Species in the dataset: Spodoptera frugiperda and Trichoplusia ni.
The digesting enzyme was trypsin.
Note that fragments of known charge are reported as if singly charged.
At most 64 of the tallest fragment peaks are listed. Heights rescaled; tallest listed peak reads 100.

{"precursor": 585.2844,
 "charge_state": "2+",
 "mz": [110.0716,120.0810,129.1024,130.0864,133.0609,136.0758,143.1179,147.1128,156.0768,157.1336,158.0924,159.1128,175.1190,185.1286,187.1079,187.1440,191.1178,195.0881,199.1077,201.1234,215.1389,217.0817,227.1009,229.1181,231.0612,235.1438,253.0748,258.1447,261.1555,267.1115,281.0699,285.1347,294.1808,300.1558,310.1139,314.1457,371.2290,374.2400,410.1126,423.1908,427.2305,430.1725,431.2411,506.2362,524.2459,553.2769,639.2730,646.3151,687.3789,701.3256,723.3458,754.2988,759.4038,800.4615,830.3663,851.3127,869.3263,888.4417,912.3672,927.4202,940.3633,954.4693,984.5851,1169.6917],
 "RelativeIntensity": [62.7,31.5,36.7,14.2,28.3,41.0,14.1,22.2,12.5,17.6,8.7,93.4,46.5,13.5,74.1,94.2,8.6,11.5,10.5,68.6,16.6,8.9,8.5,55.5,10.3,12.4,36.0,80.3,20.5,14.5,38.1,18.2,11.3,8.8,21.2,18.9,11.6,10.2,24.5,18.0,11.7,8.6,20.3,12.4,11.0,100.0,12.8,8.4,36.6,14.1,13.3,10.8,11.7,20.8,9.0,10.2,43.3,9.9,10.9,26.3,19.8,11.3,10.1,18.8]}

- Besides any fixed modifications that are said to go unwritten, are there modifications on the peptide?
  No reportable modification.

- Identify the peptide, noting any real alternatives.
  VEAFYEHFK
Confidence: 0.99
Other contenders: nothing close

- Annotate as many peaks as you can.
  110.0716 [imm. H], 120.0810 [imm. F], 129.1024 [y1-H2O], 130.0864 [y1-NH3], 136.0758 [imm. Y], 147.1128 [y1], 201.1234 [a2], 229.1181 [b2], 294.1808 [y2], 300.1558 [b3], 430.1725 [internal YEH], 431.2411 [y3], 723.3458 [y5]

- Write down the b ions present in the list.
  b2 and b3.

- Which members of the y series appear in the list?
  y1, y2, y3 and y5.